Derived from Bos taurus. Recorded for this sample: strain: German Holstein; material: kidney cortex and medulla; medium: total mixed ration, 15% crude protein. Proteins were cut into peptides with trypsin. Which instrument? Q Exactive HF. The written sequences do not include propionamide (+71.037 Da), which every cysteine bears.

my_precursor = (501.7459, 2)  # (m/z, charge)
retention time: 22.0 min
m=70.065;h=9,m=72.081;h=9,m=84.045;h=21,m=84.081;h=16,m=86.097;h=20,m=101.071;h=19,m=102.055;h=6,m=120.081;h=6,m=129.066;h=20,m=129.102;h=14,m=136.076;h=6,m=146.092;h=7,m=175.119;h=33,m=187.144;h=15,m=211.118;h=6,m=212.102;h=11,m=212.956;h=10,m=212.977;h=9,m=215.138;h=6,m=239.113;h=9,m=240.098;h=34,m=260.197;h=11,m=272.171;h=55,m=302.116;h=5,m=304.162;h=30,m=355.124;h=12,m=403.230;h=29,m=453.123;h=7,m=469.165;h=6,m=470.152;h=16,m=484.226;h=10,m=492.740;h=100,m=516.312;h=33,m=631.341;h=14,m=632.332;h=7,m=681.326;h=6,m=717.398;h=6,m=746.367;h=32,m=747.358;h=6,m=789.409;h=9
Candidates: {"QQDDLVER": "confident, 99%"}
Modified residues: none
Calculated monoisotopic mass: 1001.4778 Da
Precursor mass error: -0.5 ppm
Bonds covered: 6 of 7
Protein: Tyrosine--tRNA ligase (YARS2, F6RX18)
Order taken from the database: none
Peaks accounted for:
m/z 72.081: Imm-V
m/z 84.045: Imm-E-H2O
m/z 86.097: Imm-L/I
m/z 101.071: a1
m/z 102.055: Imm-E
m/z 175.119: y1
m/z 239.113: b2-H2O
m/z 240.098: b2-NH3
m/z 304.162: y2
m/z 355.124: b3-NH3
m/z 403.230: y3
m/z 469.165: b4-H2O
m/z 470.152: b4-NH3
m/z 492.740: prec-H2O^2
m/z 516.312: y4
m/z 631.341: y5
m/z 681.326: b6-H2O
m/z 746.367: y6